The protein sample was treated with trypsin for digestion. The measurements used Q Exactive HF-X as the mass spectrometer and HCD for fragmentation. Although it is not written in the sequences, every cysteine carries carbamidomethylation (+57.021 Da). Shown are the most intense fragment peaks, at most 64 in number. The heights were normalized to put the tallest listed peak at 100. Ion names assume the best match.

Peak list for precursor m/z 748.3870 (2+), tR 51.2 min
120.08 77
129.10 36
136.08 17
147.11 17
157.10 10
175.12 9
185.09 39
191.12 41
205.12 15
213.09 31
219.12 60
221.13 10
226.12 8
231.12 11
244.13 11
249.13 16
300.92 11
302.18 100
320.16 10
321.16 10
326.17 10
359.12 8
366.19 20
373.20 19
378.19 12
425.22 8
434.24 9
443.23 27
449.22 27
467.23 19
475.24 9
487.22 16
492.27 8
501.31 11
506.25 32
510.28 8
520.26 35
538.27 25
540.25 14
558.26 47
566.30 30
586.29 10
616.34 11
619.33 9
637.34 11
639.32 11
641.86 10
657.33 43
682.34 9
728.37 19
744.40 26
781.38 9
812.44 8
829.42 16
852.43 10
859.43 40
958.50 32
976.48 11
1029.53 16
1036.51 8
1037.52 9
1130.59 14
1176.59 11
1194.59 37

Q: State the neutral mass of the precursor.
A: It is 1494.759 Da, since (m/z − 1.00728) × 2 gives that value.

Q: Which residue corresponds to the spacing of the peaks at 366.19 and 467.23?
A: Peak-to-peak difference 101.04; matches threonine (T), residue mass 101.05.

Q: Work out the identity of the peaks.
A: 205.12 [y2 +SV], 302.18 [y3 +P], 501.31 [y5 +KA], 616.34 [y6 +D], 744.40 [y8 +GA], 859.43 [y9 +D], 958.50 [y10 +V], 1029.53 [y11 +A], 1130.59 [y12 +T], 219.12 [b2 +AF], 366.19 [b3 +F], 467.23 [b4 +T], 538.27 [b5 +A], 637.34 [b6 +V], 1194.59 [b12], 449.22 [b4-H2O], 520.26 [b5-H2O], 619.33 [b6-H2O], 1176.59 [b12-H2O], 191.12 [a2], 510.28 [a5], 157.10 [PS-CO internal], 185.09 [PS internal], 221.13 [FT-CO internal], 244.13 [DK internal], 249.13 [FT internal], 320.16 [FTA internal], 359.12 [DGAD internal], 120.08 [immonium F]

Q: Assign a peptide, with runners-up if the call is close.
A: AFFTAVDGADKAPSV
Conf.: 99%

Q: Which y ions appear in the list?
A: y2, y3, y5, y6, y8, y9, y10, y11 and y12.

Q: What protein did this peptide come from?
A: LemA family protein (RAK27_04945, A0AAW9JR53, Carnobacterium maltaromaticum), residues 171 to 185.